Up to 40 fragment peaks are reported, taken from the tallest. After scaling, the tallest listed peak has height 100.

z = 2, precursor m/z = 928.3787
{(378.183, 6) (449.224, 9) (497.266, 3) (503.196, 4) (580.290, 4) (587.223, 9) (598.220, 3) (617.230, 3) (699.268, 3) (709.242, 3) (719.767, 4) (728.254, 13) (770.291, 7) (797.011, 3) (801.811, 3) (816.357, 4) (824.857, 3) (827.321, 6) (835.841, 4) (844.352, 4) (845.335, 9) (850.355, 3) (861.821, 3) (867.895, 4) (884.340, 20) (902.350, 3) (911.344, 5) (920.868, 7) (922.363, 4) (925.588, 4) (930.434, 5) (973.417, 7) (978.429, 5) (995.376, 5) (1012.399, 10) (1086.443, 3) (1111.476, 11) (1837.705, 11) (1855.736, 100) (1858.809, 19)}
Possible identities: {"WAEDNEVQNC[+71.0371]M[+15.9949]AC[+71.0371]GK": 0.90}
Mods: propionamide on C10, oxidation on M11 and propionamide on C13
Elemental formula: C74H114N22O28S3
Theoretical neutral mass: 1854.7335 Da
Precursor mass error: +5.0 ppm
Explained intensity: 60%
Bonds covered: 6 of 14
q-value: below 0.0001
Source protein: Early endosome antigen 1 (EEA1, Q15075)
Residues: 1349-1363
Taxon: Homo sapiens
Precursor neutral mass: 1854.743 Da
Peak assignments:
y3 378.183
y4 449.224
y6 770.291
y7 884.340
y8 1012.399
y9 1111.476
b7 844.352
b9 1086.443
y8-NH3 995.376
b5-H2O 598.220
b6-NH3 728.254
b7-NH3 827.321
a7 816.357
precursor 1855.736

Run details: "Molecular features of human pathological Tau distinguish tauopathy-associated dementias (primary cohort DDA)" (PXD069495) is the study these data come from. Organism(s): Homo sapiens. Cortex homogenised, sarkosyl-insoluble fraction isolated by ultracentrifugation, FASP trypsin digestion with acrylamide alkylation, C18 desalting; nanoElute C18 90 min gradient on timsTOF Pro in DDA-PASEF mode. Recorded for this sample: material: cerebral cortex; clinical group: chronic traumatic encephalopathy; extract: sarkosyl-insoluble fraction. The protease here was trypsin. The instrument used was timsTOF Pro.